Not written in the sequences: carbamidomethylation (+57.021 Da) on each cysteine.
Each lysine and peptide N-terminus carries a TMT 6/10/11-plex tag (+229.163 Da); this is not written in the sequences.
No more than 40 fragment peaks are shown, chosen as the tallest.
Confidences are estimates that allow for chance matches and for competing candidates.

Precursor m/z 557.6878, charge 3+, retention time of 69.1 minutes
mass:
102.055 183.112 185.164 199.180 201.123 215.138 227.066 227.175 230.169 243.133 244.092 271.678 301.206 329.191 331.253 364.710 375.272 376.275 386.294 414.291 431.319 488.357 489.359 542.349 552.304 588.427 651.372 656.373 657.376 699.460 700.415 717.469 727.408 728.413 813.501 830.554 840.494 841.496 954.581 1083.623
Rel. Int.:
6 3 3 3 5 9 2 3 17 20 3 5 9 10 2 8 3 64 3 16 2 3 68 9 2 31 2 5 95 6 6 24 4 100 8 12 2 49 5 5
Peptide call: AIQDAILEVLK 0.99
Mods: only the fixed ones | Molecular formula: C71[13C]8H137N15[15N]2O21 | Calculated monoisotopic mass: 1670.0384 Da | Precursor mass error: +1.9 ppm | Bond coverage: 10 of 10 | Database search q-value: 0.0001 | Protein match: Dynein axonemal assembly factor 5 (DNAAF5, Q86Y56) | Residues: 804-814 | Species: Homo sapiens | Order taken from the database: none
Peak identities: {"102.055": "immonium E", "199.180": "int(IL-CO)", "215.138": "int(LE-CO)", "227.175": "int(IL)", "230.169": "whole tag", "243.133": "int(LE)", "244.092": "int(QD)", "301.206": "b1", "376.275": "y1", "386.294": "a2", "414.291": "b2", "489.359": "y2", "542.349": "b3", "588.427": "y3", "657.376": "b4", "699.460": "y4-H2O", "700.415": "a5", "717.469": "y4", "728.413": "b5", "813.501": "a6", "830.554": "y5", "841.496": "b6", "954.581": "b7", "1083.623": "b8"}

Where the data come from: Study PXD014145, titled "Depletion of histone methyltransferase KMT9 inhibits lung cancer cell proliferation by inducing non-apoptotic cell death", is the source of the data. Origin (species): Homo sapiens. Sample conditions: strain: A549; material: cells; time: 3 days after transfection; medium: DMEM with 10% fetal calf serum; mixed conditions: siControl and siKMT9alpha knock-down, 4 replicates each. The sample was digested using trypsin. Fragmentation by HCD; spectra measured on Q Exactive.